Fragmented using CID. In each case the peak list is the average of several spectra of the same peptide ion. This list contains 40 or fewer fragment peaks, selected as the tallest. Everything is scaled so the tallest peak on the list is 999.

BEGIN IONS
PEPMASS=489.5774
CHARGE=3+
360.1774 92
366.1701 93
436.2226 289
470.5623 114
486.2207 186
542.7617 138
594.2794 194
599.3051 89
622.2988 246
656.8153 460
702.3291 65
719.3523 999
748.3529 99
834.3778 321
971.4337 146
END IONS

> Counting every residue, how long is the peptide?
12 residues.

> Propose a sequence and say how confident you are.
GPDILHDPWFNR
Estimated confidence: very high

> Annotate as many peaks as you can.
m/z 436.2226: y3
m/z 622.2988: y4
m/z 719.3523: y5
m/z 360.1774: y5++
m/z 834.3778: y6
m/z 971.4337: y7
m/z 486.2207: y7++
m/z 542.7617: y8++
m/z 599.3051: y9++
m/z 656.8153: y10++
m/z 470.5623: y11+++
m/z 748.3529: b7
m/z 702.3291: y5-NH3
m/z 366.1701: internal LHD